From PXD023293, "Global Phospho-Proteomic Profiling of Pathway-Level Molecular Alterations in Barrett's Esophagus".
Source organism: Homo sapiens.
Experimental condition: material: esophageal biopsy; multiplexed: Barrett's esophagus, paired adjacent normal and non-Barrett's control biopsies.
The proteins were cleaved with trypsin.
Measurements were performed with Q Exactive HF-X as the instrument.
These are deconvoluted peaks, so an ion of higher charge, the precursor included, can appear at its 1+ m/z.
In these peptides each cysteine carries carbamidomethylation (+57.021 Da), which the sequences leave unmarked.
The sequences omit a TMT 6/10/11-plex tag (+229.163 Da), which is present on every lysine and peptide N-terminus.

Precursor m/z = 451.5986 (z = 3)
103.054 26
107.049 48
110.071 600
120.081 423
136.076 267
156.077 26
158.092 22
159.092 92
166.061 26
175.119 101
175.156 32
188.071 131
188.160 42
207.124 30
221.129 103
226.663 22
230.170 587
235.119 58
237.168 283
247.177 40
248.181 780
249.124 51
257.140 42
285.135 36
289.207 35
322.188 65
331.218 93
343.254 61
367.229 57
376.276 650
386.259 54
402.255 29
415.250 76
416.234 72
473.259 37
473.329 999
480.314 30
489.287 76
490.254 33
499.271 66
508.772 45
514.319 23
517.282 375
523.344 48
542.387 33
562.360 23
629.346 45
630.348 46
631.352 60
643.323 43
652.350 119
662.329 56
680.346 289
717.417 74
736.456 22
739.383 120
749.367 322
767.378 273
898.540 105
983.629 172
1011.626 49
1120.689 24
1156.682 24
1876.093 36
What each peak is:
| m/z | ion |
|---|---|
| 376.276 | y1 +K |
| 473.329 | y2 +P |
| 237.168 | y2²⁺ |
| 416.234 | b2 +EG |
| 517.282 | b3 +T |
| 680.346 | b4 +Y |
| 767.378 | b5 +S |
| 499.271 | b3-H2O |
| 662.329 | b4-H2O |
| 749.367 | b5-H2O |
| 331.218 | a1 |
| 489.287 | a3 |
| 652.350 | a4 |
| 739.383 | a5 |
| 136.076 | Y immonium |
| 230.170 | whole tag |
Assignment: EGTYSLPK
Match confidence: 99%
PTMs: only the fixed ones
Precursor mass error: -1.0 ppm
Intensity explained: 53%
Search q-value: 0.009
Observed mass: 1351.774 Da